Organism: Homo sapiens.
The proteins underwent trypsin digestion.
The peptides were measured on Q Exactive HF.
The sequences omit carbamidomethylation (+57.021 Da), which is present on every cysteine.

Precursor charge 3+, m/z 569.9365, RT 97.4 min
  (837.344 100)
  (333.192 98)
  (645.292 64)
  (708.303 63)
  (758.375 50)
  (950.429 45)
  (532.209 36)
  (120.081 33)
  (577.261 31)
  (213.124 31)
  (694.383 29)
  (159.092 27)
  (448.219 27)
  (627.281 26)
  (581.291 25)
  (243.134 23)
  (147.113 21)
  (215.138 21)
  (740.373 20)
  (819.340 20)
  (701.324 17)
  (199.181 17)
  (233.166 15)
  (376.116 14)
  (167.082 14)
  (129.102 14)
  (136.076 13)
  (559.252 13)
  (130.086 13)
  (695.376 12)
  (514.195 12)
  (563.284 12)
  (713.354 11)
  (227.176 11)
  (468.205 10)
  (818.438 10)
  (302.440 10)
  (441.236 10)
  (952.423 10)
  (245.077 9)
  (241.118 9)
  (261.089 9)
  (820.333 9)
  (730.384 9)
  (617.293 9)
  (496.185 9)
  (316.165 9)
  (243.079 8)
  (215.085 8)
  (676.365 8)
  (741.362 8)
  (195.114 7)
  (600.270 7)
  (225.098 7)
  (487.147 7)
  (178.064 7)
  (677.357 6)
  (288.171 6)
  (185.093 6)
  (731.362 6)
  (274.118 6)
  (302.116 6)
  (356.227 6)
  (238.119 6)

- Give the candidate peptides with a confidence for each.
  M(+15.99)GPTELLIEMEDWK
Certainty: 0.99

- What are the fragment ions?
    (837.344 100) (y6)
  (333.192 98) (y2)
  (645.292 64) (b6)
  (708.303 63) (y5)
  (758.375 50) (b7)
  (950.429 45) (y7)
  (532.209 36) (b5)
  (120.081 33) (none)
  (577.261 31) (y4)
  (213.124 31) (none)
  (694.383 29) (none)
  (159.092 27) (imm(W))
  (448.219 27) (y3)
  (627.281 26) (b6-18)
  (581.291 25) (b6-64)
  (243.134 23) (internal EL)
  (147.113 21) (y1)
  (215.138 21) (internal EL-28)
  (740.373 20) (none)
  (819.340 20) (y6-18)
  (701.324 17) (none)
  (199.181 17) (internal LL-28)
  (233.166 15) (none)
  (376.116 14) (internal MED)
  (167.082 14) (none)
  (129.102 14) (y1-18)
  (136.076 13) (none)
  (559.252 13) (y4-18)
  (130.086 13) (y1-17)
  (695.376 12) (none)
  (514.195 12) (b5-18)
  (563.284 12) (none)
  (713.354 11) (none)
  (227.176 11) (internal LL)
  (468.205 10) (b5-64)
  (818.438 10) (none)
  (302.440 10) (none)
  (441.236 10) (internal PTEL)
  (952.423 10) (none)
  (245.077 9) (internal ED)
  (241.118 9) (none)
  (261.089 9) (internal EM)
  (820.333 9) (none)
  (730.384 9) (a7)
  (617.293 9) (a6)
  (496.185 9) (none)
  (316.165 9) (y2-17)
  (243.079 8) (internal EM-18)
  (215.085 8) (none)
  (676.365 8) (none)
  (741.362 8) (none)
  (195.114 7) (none)
  (600.270 7) (none)
  (225.098 7) (none)
  (487.147 7) (none)
  (178.064 7) (none)
  (677.357 6) (none)
  (288.171 6) (none)
  (185.093 6) (none)
  (731.362 6) (none)
  (274.118 6) (none)
  (302.116 6) (b3)
  (356.227 6) (none)
  (238.119 6) (b3-64)

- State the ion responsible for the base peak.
  The peak at m/z 837.344 is assigned to y6, which represents the last 6 residues (EMEDWK), charge 1+.

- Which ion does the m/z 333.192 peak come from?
  m/z 333.192 is due to y2, that is, the last 2 residues (WK), charge 1+.